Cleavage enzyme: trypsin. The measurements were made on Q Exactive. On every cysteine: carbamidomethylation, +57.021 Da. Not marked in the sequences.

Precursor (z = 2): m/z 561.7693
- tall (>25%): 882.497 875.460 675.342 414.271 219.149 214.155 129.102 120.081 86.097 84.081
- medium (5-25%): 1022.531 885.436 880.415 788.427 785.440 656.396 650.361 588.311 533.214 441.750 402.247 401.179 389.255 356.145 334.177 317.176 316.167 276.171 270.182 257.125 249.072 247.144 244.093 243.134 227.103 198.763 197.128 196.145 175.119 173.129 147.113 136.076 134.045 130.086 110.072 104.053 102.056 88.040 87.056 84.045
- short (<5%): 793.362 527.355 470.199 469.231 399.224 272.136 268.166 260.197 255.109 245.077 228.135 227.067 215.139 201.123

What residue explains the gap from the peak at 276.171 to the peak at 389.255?
Subtraction gives 113.084, which matches the residue mass of leucine or isoleucine (L/I) (113.084).

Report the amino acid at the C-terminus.
Residue: aspartate (D).

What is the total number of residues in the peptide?
Residues: 9.

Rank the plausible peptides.
FKLELNEDD (95%)

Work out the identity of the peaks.
84.045 -> imm E-18 | 84.081 -> imm K-17 | 86.097 -> imm L/I | 87.056 -> imm N | 88.040 -> imm D | 102.056 -> imm E | 120.081 -> imm F | 134.045 -> y1 | 249.072 -> y2 | 276.171 -> b2 | 389.255 -> b3
Probable second peptide in the scan: VFSLSGELNR (2+, m/z 561.30): 175.119 -> y1 | 247.144 -> b2 | 334.177 -> b3 | 402.247 -> y3 | 588.311 -> y5 | 675.342 -> y6 | 788.427 -> y7 | 875.460 -> y8 | 1022.531 -> y9